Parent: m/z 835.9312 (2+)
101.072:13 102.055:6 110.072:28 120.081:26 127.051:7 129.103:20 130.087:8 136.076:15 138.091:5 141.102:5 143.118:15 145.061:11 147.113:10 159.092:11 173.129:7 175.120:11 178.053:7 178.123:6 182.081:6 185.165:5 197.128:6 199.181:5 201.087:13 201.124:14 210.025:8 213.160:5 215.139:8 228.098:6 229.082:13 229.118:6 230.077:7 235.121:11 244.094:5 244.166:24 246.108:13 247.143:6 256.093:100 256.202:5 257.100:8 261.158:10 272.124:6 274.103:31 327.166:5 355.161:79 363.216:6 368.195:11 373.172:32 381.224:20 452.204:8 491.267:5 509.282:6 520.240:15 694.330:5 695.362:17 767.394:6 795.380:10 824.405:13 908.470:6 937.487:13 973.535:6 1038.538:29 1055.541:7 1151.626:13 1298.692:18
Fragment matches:
* 147.113 = y1 +K
* 244.166 = y2 +P
* 381.224 = y3 +H
* 509.282 = y4 +Q
* 695.362 = y5 +W
* 824.405 = y6 +E
* 937.487 = y7 +L
* 1038.538 = y8 +T
* 1151.626 = y9 +L
* 1298.692 = y10 +F
* 274.103 = b2 +[Carbamidomethyl]-DT
* 373.172 = b3 +V
* 520.240 = b4 +F
* 129.103 = y1-18
* 130.087 = y1-17
* 363.216 = y3-18
* 256.093 = b2-18
* 355.161 = b3-18
* 145.061 = a1
* 246.108 = a2
* 173.129 = int(TV-28)
* 197.128 = int(LT-18)
* 201.124 = int(TV)
* 215.139 = int(LT)
* 235.121 = int(HP)
* 247.143 = int(VF)
* 261.158 = int(FL)
* 452.204 = int(WQH)
* 101.072 = Imm-Q
* 102.055 = Imm-E
* 110.072 = Imm-H
* 120.081 = Imm-F
* 159.092 = Imm-W
Best candidate: [Carbamidomethyl]-DTVFLTLEWQHPK 0.70 / something else 0.30

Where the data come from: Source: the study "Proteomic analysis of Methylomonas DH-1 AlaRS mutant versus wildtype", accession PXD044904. Sampled organism(s): Methylomonas sp. Experimental condition: strain: DH-1; material: cells; medium: nitrate mineral salts medium with 20% methane. Proteolytic enzyme: trypsin. Setup: Q Exactive Plus, HCD.